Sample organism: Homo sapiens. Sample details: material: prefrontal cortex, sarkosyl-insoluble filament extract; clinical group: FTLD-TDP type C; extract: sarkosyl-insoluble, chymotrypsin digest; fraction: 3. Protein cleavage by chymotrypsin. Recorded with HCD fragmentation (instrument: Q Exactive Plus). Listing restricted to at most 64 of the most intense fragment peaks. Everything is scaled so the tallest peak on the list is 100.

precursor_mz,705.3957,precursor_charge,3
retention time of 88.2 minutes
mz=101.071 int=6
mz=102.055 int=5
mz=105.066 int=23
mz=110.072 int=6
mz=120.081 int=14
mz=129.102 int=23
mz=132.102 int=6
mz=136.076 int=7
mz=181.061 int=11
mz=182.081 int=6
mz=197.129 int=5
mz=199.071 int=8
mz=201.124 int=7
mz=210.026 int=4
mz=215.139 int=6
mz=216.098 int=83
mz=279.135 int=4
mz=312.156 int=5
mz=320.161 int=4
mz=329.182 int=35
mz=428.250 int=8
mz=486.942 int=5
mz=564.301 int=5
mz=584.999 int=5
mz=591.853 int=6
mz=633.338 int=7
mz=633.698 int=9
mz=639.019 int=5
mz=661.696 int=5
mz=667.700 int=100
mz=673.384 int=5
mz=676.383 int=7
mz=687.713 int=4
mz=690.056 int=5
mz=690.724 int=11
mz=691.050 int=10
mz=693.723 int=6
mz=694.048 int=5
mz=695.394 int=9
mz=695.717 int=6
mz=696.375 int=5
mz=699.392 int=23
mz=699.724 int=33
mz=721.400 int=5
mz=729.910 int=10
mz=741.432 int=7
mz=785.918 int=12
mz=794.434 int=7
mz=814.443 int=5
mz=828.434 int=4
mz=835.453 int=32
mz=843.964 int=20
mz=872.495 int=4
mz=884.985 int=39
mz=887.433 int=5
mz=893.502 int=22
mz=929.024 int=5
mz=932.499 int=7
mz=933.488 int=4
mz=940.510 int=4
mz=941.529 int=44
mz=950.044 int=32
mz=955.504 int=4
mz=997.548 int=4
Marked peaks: 132.102 is y1 | 633.338 is y6 | 729.910 is y13(2+) | 794.434 is y14(2+) | 843.964 is y15(2+) | 893.502 is y16(2+) | 950.044 is y17(2+) | 633.698 is y17(3+) | 676.383 is y18(3+) | 216.098 is b2 | 329.182 is b3 | 428.250 is b4 | 591.853 is b10(2+) | 741.432 is b13(2+) | 201.124 is y2-H2O | 721.400 is y13-NH3(2+) | 785.918 is y14-NH3(2+) | 835.453 is y15-NH3(2+) | 884.985 is y16-NH3(2+) | 941.529 is y17-NH3(2+) | 199.071 is b2-NH3 | 312.156 is b3-NH3 | 699.392 is prec-H2O(3+) | 699.724 is prec-NH3(3+) | 197.129 is int TI-H2O | 215.139 is int TI | 101.071 is imm. Q | 102.055 is imm. E
Match: SQLVVETIRRLGERNGSSL
Chance of being right: 90%
Modified residues: none
Formula: C88H156N30O30
Calculated monoisotopic mass: 2113.1604 Da
Matched intensity: 59%
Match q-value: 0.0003
Taxon: Homo sapiens
Order taken from the database: T7-R10, L11-E13, R14-S18